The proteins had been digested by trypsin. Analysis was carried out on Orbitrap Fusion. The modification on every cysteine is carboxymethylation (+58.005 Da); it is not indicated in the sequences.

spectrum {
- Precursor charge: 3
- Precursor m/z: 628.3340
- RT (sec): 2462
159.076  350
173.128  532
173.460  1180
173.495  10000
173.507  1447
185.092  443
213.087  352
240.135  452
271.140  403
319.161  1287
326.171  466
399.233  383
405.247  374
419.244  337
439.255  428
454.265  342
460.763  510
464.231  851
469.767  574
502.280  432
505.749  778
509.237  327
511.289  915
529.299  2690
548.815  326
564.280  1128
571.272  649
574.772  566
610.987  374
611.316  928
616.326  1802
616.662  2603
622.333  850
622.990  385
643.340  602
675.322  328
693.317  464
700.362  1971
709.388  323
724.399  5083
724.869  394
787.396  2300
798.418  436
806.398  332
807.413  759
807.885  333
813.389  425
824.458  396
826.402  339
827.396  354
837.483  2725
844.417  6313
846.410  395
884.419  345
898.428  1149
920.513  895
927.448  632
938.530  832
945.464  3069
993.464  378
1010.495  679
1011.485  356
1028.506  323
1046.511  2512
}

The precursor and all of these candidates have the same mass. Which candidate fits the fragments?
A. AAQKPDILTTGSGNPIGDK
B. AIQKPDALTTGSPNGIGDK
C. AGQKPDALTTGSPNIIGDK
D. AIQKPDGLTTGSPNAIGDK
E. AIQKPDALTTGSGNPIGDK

Answer: A
Count the b and y ions that match: 16 for A, 11 for B, 2 for C, 1 for D and 13 for E.

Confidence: 99%
Fragment assignments:
y3 +GDK	319.161
y5 +PI	529.299
y6 +N	643.340
y7 +G	700.362
y8 +S	787.396
y9 +G	844.417
y10 +T	945.464
y11 +T	1046.511
b3 +AAQ	271.140
b4 +K	399.233
b6 +PD	611.316
b7 +I	724.399
b8 +L	837.483
b8 2+	419.244
b9 +T	938.530
b9 2+	469.767
y5-H2O	511.289
y9-H2O	826.402
y9-NH3	827.396
y10-H2O	927.448
y10-H2O 2+	464.231
y11-H2O	1028.506
y16-NH3 2+	798.418
b5-NH3 2+	240.135
b9-H2O	920.513
b9-H2O 2+	460.763
prec-H2O 3+	622.333
internal TG	159.076
internal PD-CO	185.092
internal PD	213.087
internal PDI	326.171
internal PDIL	439.255
internal KPDI	454.265